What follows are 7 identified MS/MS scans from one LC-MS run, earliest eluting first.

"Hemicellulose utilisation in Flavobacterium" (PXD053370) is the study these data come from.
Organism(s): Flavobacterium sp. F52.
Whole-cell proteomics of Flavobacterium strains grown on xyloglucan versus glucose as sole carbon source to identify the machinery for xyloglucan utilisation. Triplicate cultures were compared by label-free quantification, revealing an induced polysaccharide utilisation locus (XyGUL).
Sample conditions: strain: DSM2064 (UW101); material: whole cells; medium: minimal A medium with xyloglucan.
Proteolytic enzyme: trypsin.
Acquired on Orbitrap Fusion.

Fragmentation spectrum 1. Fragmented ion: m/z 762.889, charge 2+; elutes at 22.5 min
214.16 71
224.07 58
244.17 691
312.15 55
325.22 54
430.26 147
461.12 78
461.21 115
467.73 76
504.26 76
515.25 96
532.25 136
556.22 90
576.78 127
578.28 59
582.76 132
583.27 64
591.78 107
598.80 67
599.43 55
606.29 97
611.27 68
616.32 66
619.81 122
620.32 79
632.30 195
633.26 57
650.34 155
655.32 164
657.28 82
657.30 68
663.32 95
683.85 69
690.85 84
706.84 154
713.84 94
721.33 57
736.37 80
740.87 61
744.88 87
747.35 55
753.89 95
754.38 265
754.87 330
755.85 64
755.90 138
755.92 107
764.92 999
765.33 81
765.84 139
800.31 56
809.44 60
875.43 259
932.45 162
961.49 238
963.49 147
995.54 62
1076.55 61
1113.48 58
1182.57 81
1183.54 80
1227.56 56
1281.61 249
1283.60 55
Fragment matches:
m/z 244.17: y2
m/z 325.22: y3-H2O
m/z 430.26: y4
m/z 461.21: b5
m/z 504.26: a6
m/z 532.25: b6
m/z 582.76: b12-H2O^2
m/z 591.78: b12^2
m/z 632.30: b13-H2O^2
m/z 650.34: y6
m/z 753.89: precursor-H2O^2
m/z 754.38: precursor-NH3^2
m/z 875.43: b9
m/z 932.45: b10
m/z 1281.61: b13
Peptide call: KGSGMATEIGYSVPK - 0.99
Formula: C66H109N17O22S | Neutral mass: 1523.763 Da

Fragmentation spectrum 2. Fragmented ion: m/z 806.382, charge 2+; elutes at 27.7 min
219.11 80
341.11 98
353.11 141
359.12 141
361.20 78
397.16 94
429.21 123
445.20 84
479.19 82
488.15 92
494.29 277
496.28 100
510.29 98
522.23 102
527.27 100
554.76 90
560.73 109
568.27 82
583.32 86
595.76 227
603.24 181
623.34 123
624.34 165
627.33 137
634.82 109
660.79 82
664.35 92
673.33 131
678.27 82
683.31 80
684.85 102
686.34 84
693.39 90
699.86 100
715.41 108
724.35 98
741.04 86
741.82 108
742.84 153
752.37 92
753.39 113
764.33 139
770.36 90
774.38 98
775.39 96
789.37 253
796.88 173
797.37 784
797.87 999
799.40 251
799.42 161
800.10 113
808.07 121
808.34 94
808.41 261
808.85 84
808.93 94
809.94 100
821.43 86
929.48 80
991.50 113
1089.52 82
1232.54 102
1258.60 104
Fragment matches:
m/z 341.11: b3-H2O
m/z 359.12: b3
m/z 494.29: y4
m/z 603.24: b5
m/z 623.34: y5
m/z 627.33: y10^2
m/z 752.37: y6
m/z 797.37: precursor-H2O^2
m/z 797.87: precursor-NH3^2
m/z 991.50: y8-H2O
Peptide call: ENDMLEKEEIFSK - 0.90
Formula: C69H110N16O26S | Neutral mass: 1610.749 Da

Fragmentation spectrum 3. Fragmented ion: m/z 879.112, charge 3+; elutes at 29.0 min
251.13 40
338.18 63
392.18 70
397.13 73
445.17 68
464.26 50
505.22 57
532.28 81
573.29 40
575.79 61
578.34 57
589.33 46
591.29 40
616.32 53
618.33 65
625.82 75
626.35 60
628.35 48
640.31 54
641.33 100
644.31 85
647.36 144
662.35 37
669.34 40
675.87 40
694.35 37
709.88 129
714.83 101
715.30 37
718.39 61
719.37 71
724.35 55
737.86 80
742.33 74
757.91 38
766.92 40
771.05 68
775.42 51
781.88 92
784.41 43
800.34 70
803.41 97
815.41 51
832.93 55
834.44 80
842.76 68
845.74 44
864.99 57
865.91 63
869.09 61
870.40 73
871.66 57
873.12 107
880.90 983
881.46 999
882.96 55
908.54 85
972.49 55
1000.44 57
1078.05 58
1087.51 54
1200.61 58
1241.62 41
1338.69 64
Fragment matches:
m/z 338.18: b6-NH3^2
m/z 464.26: b4
m/z 532.28: b9^2
m/z 573.29: b10-NH3^2
m/z 616.32: b11-H2O^2
m/z 644.31: y12^2
m/z 709.88: b13-NH3^2
m/z 718.39: b13^2
m/z 784.41: y7
m/z 803.41: y22^3
m/z 873.12: precursor-H2O^3
m/z 882.96: b16^2
m/z 972.49: y9
m/z 1078.05: y20-NH3^2
m/z 1087.51: y10
m/z 1200.61: y11
Peptide call: INVHIDKDQVSVSLDTSGSSLHQR - 0.90
Formula: C110H183N35O40 | Neutral mass: 2634.314 Da

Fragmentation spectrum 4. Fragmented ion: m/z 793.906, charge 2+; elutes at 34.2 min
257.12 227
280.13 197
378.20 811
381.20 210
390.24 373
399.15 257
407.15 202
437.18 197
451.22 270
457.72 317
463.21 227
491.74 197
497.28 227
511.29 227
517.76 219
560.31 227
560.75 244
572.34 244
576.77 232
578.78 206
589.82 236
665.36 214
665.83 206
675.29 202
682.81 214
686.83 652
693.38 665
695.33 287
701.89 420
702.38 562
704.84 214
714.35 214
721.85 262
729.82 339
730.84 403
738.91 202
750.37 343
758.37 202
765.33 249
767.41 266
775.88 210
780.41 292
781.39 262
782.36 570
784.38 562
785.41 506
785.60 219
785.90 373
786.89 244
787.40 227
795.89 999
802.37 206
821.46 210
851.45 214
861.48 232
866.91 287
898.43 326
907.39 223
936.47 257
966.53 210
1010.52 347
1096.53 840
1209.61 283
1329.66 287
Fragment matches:
m/z 378.20: b3
m/z 560.31: b5-H2O
m/z 686.83: y12^2
m/z 695.33: y6
m/z 765.33: y7-NH3
m/z 782.36: y7
m/z 1096.53: y10
m/z 1209.61: y11
Peptide call: TLYLSNISGENFTK - 0.90
Formula: C71H111N17O24 | Neutral mass: 1585.797 Da

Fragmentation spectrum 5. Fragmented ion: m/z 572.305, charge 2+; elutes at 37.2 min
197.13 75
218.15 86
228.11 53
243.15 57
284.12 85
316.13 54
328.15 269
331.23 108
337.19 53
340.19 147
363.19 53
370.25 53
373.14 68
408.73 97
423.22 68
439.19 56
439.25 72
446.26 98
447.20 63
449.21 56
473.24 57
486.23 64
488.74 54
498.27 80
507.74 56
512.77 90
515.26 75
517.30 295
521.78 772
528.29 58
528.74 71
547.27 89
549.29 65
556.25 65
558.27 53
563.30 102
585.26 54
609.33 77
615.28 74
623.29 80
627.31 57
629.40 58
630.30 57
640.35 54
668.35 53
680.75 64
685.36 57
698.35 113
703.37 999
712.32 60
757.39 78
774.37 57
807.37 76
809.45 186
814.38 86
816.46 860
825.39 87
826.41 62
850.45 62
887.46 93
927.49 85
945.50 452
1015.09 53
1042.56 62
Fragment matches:
m/z 218.15: y2
m/z 328.15: b3
m/z 331.23: y3
m/z 340.19: int(PEL)
m/z 408.73: y7^2
m/z 423.22: b4-H2O
m/z 446.26: y4
m/z 486.23: int(LWAD)
m/z 512.77: y9-H2O^2
m/z 517.30: y5
m/z 521.78: y9^2
m/z 563.30: precursor-H2O^2
m/z 627.31: b5
m/z 685.36: y6-H2O
m/z 698.35: b6
m/z 703.37: y6
m/z 712.32: int(PELWAD)
m/z 816.46: y7
m/z 927.49: y8-H2O
m/z 945.50: y8
m/z 1042.56: y9
Peptide call: TPELWADLAK - 0.99
Formula: C53H82N12O16 | Neutral mass: 1142.595 Da

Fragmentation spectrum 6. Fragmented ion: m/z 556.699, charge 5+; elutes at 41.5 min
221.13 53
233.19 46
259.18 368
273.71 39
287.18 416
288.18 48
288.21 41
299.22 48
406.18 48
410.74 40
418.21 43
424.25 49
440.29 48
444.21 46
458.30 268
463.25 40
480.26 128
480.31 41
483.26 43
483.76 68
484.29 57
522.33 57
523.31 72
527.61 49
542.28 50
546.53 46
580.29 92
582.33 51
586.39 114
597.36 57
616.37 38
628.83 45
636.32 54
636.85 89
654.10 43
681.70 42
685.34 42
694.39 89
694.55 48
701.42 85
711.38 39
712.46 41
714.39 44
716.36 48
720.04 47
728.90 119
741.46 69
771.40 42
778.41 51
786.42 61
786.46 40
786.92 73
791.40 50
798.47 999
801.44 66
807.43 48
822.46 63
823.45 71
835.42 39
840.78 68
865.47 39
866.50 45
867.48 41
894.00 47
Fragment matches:
m/z 288.21: y2
m/z 480.26: y8^2
m/z 522.33: y4
m/z 580.29: y10^2
m/z 636.85: y11^2
m/z 681.70: y18^3
m/z 694.39: y6
m/z 720.04: y19^3
m/z 728.90: y13^2
m/z 786.42: y14^2
m/z 786.92: y14^2 isotope
m/z 822.46: y7
m/z 865.47: b7
Peptide call: IFTFLDKETIDALIAEHQTAPHLR - 0.99
Formula: C127H199N33O37 | Neutral mass: 2778.459 Da

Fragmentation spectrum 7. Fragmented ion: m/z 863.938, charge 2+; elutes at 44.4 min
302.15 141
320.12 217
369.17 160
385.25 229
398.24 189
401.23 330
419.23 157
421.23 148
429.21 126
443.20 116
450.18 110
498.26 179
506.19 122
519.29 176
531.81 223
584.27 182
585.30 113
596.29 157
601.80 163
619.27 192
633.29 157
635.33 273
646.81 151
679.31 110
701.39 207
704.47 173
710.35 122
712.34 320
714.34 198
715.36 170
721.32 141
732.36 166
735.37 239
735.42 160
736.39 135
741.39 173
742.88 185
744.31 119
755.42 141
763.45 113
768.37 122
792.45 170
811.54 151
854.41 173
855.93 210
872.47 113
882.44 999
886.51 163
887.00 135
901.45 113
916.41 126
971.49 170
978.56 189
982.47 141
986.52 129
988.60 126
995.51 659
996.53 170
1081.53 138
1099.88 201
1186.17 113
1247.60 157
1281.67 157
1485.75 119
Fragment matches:
m/z 429.21: b4-H2O
m/z 498.26: y9^2
m/z 519.29: y5
m/z 619.27: b6
m/z 714.34: b7-H2O
m/z 732.36: b7
m/z 735.37: y7
m/z 742.88: y14^2
m/z 882.44: y8
m/z 995.51: y9
m/z 1247.60: b12-H2O
Peptide call: ELGFDGLIFTDGLAMK - 0.90
Formula: C79H123N17O24S | Neutral mass: 1725.861 Da